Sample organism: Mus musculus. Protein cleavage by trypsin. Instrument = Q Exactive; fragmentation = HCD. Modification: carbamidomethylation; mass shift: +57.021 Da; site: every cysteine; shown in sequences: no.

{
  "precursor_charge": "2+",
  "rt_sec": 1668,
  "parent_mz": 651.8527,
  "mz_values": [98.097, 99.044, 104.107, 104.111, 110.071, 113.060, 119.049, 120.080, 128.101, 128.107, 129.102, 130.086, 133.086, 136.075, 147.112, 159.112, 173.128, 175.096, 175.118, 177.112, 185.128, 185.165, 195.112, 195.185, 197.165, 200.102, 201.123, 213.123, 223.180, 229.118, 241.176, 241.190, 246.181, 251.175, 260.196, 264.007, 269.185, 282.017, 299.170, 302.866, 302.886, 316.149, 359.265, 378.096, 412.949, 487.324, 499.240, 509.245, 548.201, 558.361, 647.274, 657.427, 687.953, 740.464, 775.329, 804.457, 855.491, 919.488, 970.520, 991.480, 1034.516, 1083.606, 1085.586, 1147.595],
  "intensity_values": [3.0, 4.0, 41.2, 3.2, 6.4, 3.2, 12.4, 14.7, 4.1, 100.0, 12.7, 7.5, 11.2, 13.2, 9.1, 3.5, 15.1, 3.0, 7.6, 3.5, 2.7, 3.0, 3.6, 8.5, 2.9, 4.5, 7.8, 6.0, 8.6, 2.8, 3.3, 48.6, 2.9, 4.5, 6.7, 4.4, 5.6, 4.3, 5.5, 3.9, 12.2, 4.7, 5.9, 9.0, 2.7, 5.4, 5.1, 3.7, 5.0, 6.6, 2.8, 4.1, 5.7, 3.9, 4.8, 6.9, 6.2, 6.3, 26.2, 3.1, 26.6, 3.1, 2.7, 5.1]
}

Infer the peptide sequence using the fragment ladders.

The precursor has m/z 651.8527 and charge 2+, which gives a neutral mass of 1301.691 Da.

The y series is read from the C-terminus and starts from water plus a proton (19.018):
y1 147.112: +128.094 = K
y2 260.196: +113.084 = L/I
y3 359.265: +99.069 = V
y4 487.324: +128.059 = Q
y5 558.361: +71.037 = A
y6 657.427: +99.066 = V
y7 804.457: +147.030 = M(+15.99)
y8 919.488: +115.031 = D
y9 1034.516: +115.028 = D
y10 1147.595: +113.079 = L/I
Subtracting the last y ion from MH+: 155.10 = L/I with the terminal +42.01

Starting from a proton (1.007), the b series reads from the N-terminus:
b? 269.185: +268.178 = an unread stretch
b? 499.240: +230.055 = a gap consistent with D + D

The match is the peptide (+42.01)-LIDDM(+15.99)VAQVLK. Its calculated mass is 1301.690 Da. Caveat: nothing in these steps tells L from I.

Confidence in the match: highly likely, 90%
Marked peaks: {"128.107": "a1", "129.102": "y1-H2O", "130.086": "y1-NH3", "147.112": "y1", "200.102": "int(AQ)", "201.123": "int(ID-CO)", "229.118": "int(ID)", "241.190": "a2", "251.175": "b2-H2O", "260.196": "y2", "269.185": "b2", "299.170": "int(VAQ)", "359.265": "y3", "378.096": "int(DDM(+15.99))", "487.324": "y4", "499.240": "b4", "509.245": "y9-NH3++", "558.361": "y5", "657.427": "y6", "740.464": "y7-CH4SO", "804.457": "y7", "855.491": "y8-CH4SO", "919.488": "y8", "970.520": "y9-CH4SO", "1034.516": "y9", "1083.606": "y10-CH4SO", "1147.595": "y10"}